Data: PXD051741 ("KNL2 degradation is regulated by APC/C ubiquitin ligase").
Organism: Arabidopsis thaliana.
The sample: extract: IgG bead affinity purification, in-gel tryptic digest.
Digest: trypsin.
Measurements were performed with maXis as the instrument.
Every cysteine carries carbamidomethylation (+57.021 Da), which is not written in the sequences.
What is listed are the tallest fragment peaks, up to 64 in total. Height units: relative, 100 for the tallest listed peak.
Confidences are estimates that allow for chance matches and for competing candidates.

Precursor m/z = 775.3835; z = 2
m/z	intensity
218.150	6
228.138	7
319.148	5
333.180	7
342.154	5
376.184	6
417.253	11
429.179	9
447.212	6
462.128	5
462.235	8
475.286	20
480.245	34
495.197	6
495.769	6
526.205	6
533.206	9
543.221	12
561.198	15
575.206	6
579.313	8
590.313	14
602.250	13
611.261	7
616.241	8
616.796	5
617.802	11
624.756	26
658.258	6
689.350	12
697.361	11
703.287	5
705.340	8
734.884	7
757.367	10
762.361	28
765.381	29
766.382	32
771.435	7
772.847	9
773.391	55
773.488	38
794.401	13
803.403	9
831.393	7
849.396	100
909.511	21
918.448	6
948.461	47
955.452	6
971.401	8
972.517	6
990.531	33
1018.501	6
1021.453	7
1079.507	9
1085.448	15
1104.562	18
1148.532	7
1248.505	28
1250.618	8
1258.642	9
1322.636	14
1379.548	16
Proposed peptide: QVAM(+15.99)NPVNTVFDAK
Match confidence: 0.90
Alternative assignments: none found
Elemental formula: C67H108N18O22S; Bonds covered: 8 of 13; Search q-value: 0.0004; Measured neutral mass: 1548.752 Da; Residues whose order the peaks leave open: Q1-V2, A3-M4, P6-V7, N8-T9, A13-K14
Ion assignments: 480.245: y4; 990.531: y9; 766.382: precursor-H2O 2+; 1104.562: y10; 1322.636: y12; 794.401: y7; 543.221: b5-NH3; 617.802: y11-NH3 2+; 429.179: b4-NH3; 1258.642: y12-CH4SO; 462.235: y4-H2O; 579.313: y5; 228.138: b2; 333.180: y3; 495.769: y9 2+; 218.150: y2; 972.517: y9-H2O